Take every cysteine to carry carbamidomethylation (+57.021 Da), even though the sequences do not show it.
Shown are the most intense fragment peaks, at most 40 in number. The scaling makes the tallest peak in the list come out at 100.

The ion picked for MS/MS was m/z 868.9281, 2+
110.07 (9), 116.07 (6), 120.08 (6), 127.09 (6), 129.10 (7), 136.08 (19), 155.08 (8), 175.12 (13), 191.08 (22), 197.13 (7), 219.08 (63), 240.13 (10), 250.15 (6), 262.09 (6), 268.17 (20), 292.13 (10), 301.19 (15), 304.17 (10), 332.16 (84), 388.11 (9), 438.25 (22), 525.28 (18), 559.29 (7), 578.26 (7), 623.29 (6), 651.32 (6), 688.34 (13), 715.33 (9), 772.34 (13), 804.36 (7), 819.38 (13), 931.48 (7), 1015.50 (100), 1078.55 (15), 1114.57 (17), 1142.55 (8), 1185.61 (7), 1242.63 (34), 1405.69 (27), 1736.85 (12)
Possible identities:
  M(ox)ALYGAVPVMYSHGPK [99%]
PTMs: oxidation on M1
Chemical formula: C79H121N19O21S2
Calculated mass: 1735.8426 Da
Intensity explained: 83%
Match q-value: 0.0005
Stretches of unproven order: M1-A2, P8-V9, G14-K16
Fragment matches: y3 = 301.19; y4 = 438.25; y5 = 525.28; y6 = 688.34; y7 = 819.38; y9 = 1015.50; y10 = 1114.57; y11 = 1185.61; y12 = 1242.63; y13 = 1405.69; b2 = 219.08; b3 = 332.16; b6 = 623.29; y1-H2O = 129.10; b2-CH4SO = 155.08; b3-CH4SO = 268.17; b6-CH4SO = 559.29; a2 = 191.08; a3 = 304.17; precursor = 1736.85; internal VP = 197.13; internal YGA = 292.13; internal PVMYS = 578.26; internal PVMYSH = 715.33; Imm-H = 110.07; Imm-Y = 136.08

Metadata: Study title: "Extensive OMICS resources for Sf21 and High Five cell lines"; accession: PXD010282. Organisms in this study: Spodoptera frugiperda and Trichoplusia ni. Peptides were produced with trypsin as the protease. Fragment m/z values are singly charged equivalents where a charge could be assigned, and as recorded otherwise.